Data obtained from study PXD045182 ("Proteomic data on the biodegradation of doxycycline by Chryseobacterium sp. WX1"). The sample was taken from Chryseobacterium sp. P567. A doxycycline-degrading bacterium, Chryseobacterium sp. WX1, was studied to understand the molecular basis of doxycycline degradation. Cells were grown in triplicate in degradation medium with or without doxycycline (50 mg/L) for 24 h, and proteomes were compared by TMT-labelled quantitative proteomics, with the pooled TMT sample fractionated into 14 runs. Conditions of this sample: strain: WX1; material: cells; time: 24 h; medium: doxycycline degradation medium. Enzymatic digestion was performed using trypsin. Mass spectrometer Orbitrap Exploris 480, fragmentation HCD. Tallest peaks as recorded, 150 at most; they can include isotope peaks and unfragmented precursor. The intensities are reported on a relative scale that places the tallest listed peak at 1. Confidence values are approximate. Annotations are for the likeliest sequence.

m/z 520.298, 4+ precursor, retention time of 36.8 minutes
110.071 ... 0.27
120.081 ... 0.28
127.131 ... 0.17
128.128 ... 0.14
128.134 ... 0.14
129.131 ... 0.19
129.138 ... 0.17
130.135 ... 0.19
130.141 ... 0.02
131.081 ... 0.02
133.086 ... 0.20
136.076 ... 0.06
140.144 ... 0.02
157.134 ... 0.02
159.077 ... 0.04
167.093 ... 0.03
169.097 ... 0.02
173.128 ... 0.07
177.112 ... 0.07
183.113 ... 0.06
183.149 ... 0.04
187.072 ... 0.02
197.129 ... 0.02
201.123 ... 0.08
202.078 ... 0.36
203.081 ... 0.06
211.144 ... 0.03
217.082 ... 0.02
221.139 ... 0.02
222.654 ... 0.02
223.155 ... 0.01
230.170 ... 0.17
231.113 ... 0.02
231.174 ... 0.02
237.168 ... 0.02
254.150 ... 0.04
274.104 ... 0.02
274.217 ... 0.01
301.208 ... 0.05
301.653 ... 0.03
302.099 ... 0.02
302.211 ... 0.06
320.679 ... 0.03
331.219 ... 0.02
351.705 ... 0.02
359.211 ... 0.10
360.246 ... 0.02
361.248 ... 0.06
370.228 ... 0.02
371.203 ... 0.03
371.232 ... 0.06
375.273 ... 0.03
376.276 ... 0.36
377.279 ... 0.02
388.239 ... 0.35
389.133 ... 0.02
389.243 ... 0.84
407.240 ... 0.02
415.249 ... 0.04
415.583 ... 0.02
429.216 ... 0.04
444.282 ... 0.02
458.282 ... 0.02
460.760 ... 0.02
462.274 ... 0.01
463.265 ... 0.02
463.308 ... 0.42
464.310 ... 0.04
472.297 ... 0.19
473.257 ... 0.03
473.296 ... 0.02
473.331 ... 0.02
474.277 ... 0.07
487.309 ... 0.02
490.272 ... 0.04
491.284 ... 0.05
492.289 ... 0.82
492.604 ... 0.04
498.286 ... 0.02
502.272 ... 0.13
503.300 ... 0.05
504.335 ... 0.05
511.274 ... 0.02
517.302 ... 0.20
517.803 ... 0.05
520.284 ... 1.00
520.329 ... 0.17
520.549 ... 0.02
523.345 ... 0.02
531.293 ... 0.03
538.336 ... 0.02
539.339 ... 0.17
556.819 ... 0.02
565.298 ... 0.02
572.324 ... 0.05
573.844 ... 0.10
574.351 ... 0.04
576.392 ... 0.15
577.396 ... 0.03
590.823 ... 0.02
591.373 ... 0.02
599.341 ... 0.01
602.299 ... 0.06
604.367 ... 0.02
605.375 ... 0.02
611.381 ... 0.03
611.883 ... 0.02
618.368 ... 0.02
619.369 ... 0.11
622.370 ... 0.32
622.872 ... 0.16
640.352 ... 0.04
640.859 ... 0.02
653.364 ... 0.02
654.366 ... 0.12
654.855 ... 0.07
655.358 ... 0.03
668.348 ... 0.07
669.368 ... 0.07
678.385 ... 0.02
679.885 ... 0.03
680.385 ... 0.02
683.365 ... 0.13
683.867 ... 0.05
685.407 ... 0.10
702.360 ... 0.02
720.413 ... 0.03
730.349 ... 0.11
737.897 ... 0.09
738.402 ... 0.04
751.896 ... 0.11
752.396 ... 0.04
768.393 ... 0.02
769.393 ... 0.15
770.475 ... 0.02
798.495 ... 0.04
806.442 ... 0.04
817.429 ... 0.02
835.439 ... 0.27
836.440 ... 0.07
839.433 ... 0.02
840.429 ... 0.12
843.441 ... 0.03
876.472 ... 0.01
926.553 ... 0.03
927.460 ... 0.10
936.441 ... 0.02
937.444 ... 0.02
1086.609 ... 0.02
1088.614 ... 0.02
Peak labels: -
Possible sequences: no reliable match